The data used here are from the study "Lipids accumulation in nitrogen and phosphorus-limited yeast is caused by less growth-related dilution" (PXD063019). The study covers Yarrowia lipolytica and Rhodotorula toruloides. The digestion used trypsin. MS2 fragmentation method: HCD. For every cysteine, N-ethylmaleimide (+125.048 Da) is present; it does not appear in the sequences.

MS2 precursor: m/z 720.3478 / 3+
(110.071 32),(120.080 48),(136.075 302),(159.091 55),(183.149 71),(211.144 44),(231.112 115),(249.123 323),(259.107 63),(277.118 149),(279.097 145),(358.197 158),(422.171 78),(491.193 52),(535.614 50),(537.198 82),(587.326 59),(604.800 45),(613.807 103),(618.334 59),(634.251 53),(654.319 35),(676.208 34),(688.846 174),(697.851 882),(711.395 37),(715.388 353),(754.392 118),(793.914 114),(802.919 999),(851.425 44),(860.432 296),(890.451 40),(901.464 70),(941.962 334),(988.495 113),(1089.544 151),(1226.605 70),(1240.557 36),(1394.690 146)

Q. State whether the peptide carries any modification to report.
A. Modifications to report: none.

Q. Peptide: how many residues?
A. It contains 18 residues.

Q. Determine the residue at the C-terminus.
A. The residue is arginine (R).

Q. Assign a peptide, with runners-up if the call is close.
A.
* EFYDPLPAHTSWPGVTWR, 99%

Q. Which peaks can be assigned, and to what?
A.
m/z 618.334: y5
m/z 715.388: y6 +P
m/z 358.197: y6^2+
m/z 901.464: y7 +W
m/z 988.495: y8 +S
m/z 1089.544: y9 +T
m/z 1226.605: y10 +H
m/z 613.807: y10^2+
m/z 1394.690: y12 +PA
m/z 697.851: y12^2+
m/z 754.392: y13^2+ +L
m/z 802.919: y14^2+ +P
m/z 860.432: y15^2+ +D
m/z 941.962: y16^2+ +Y
m/z 277.118: b2 +EF
m/z 604.800: y10-H2O^2+
m/z 688.846: y12-H2O^2+
m/z 793.914: y14-H2O^2+
m/z 851.425: y15-H2O^2+
m/z 259.107: b2-H2O
m/z 422.171: b3-H2O
m/z 537.198: b4-H2O
m/z 634.251: b5-H2O
m/z 1240.557: b11-H2O
m/z 249.123: a2
m/z 183.149: int(PL-CO)
m/z 211.144: int(PL)
m/z 279.097: int(YD)
m/z 110.071: imm(H)
m/z 120.080: imm(F)
m/z 136.075: imm(Y)
m/z 159.091: imm(W)

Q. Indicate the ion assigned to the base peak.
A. You are looking at y14^2+ at m/z 802.919, which corresponds to the last 14 residues (PLPAHTSWPGVTWR), charge 2+.

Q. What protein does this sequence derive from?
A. sphingolipid 4-desaturase (FGENESH: predicted gene_10.287, A0A0K3CIU7, Rhodotorula toruloides), residues 362 to 379.

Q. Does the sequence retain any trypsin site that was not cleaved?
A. Missed cleavages: none.